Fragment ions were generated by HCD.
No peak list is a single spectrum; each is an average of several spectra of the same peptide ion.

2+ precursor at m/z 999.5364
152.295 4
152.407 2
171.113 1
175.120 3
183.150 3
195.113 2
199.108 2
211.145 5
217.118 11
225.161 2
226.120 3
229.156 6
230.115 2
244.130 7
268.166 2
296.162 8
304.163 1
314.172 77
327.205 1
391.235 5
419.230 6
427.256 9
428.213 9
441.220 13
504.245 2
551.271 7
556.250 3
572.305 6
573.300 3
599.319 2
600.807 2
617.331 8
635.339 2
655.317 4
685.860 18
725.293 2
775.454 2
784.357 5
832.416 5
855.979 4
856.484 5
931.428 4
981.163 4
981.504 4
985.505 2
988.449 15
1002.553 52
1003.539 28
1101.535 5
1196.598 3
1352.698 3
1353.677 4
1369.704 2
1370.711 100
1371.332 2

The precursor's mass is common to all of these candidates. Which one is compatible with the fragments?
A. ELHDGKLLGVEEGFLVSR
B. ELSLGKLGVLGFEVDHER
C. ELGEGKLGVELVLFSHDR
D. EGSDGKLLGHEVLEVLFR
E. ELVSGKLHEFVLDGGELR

Candidate B: ELSLGKLGVLGFEVDHER. b and y ions with a match: 1 for A, 13 for B, 1 for C, 1 for D and 1 for E.

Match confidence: 99%
Annotation:
m/z 1370.711: y12
m/z 685.860: y12++
m/z 988.449: y8
m/z 441.220: y3
m/z 551.271: y9++
m/z 1101.535: y9
m/z 784.357: y6
m/z 1353.677: y12-NH3
m/z 931.428: y7
m/z 655.317: y5
m/z 175.120: y1
m/z 556.250: y4
m/z 1352.698: y12-H2O
m/z 600.807: y10++
m/z 327.205: GVLG internal
m/z 304.163: y2